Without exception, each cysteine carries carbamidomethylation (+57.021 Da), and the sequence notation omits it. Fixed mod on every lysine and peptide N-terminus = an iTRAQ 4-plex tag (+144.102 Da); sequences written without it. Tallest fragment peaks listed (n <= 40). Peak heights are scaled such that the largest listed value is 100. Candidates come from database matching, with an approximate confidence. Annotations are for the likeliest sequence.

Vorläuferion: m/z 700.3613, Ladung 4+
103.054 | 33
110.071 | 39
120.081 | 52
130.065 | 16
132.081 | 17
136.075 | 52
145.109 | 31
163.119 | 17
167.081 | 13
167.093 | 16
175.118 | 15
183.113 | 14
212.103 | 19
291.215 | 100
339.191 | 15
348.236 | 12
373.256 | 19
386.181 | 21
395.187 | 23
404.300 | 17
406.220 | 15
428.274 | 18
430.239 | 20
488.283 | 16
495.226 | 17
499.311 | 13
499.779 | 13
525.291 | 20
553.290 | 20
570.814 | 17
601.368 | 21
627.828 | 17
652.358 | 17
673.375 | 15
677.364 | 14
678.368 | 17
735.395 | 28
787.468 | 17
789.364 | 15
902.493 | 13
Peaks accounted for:
110.071 imm H
120.081 imm F
136.075 imm Y
145.109 cleaved tag
291.215 y1
406.220 b3
428.274 y2
525.291 a4
553.290 b4
627.828 y10(2+)
652.358 b5
677.364 y11(2+)
735.395 b6-18
Peptide: GFGFVTYATVEEVDAAMNARPHK, 90%
Modified residues: only the fixed ones; Chemical formula: C120[13C]6H192N32[15N]2O36S; Mass error: +2.1 ppm; Matched intensity: 48%; Bond coverage: 7 of 22; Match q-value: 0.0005; Observed mass: 2797.416 Da; Order not fixed by the main ion series: G1-G3, T6-E12, D14-P21

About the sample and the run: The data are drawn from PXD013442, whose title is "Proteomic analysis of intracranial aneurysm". Taxon: Homo sapiens. Conditions of this sample: material: brain vessel tissue; groups in itraq mix: control and three intracranial aneurysm subgroups (pooled). Enzyme used for proteolysis: trypsin. Mass spectrometer: LTQ Orbitrap. Fragmentation method: HCD.